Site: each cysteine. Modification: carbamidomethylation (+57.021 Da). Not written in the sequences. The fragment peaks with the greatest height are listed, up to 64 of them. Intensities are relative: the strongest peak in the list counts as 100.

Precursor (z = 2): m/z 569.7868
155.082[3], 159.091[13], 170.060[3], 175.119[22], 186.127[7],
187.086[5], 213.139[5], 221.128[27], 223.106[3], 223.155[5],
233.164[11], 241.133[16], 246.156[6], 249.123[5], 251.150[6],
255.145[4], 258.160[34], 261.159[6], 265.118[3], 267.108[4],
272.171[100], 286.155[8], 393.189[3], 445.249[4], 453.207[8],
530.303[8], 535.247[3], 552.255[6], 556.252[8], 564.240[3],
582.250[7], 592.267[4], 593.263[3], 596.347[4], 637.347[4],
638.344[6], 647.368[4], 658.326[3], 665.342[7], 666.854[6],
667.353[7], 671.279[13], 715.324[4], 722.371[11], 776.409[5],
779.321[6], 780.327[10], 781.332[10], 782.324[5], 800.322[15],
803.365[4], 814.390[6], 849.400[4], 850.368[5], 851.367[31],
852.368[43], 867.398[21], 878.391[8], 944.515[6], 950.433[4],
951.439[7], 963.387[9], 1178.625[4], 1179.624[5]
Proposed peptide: WVEHLSDPR (high)
PTMs: none | Monoisotopic mass: 1137.5567 Da | Precursor neutral mass: 1137.559 Da | Residues whose order the peaks leave open: W1-V2, E3-H4, S6-D7
Marked peaks:
ion	m/z
y1+ +R	175.119
y2+ +P	272.171
b2+ +WV	286.155
b4+ +EH	552.255
b5+ +L	665.342
b7+ +SD	867.398
y2-NH3+	255.145
a2+	258.160
a5+	637.347
int(HLSD)	453.207
imm(W)	159.091

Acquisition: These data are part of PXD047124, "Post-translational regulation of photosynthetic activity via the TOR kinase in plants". Sample origin: Nicotiana benthamiana. Sample conditions: material: leaf; treatment: vehicle (DMSO). The protease here was trypsin. Measured on Q Exactive (HCD).